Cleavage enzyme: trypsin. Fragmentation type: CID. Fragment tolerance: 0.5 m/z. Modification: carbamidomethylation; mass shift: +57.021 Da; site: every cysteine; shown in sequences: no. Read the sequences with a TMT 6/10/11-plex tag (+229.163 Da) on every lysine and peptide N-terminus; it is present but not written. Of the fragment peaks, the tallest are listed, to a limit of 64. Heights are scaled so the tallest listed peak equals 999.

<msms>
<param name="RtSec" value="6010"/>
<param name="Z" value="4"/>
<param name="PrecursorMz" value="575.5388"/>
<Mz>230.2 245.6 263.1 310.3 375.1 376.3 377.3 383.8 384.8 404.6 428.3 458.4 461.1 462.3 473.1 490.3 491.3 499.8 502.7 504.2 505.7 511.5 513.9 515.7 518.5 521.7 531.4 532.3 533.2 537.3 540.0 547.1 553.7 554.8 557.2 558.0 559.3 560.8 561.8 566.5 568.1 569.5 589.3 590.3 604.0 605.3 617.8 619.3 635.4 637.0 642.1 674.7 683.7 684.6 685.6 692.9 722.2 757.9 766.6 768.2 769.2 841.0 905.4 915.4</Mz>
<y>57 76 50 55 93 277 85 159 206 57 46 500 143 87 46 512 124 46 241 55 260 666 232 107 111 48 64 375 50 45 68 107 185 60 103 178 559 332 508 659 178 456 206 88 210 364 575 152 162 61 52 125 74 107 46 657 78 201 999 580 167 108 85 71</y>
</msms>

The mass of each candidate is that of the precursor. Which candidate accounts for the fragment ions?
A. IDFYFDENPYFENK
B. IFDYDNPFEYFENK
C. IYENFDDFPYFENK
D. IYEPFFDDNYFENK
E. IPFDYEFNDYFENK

Selected: A, IDFYFDENPYFENK.

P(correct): 99%
Peak assignments:
- y2(2+), 245.6
- y3(2+), 310.3
- y1, 376.3
- y1 M+1, 377.3
- y4(2+), 383.8
- b2 or b5(2+), 458.4
- y2, 490.3
- y2 M+1, 491.3
- y6(2+), 513.9
- b3, 605.3
- y3, 619.3
- y8(2+), 635.4
- y9(2+), 692.9
- y10(2+) or y4, 766.6
- b4, 768.2
- b4 M+1, 769.2
- b11(2+), 841.0
- b12(2+), 905.4
- b5, 915.4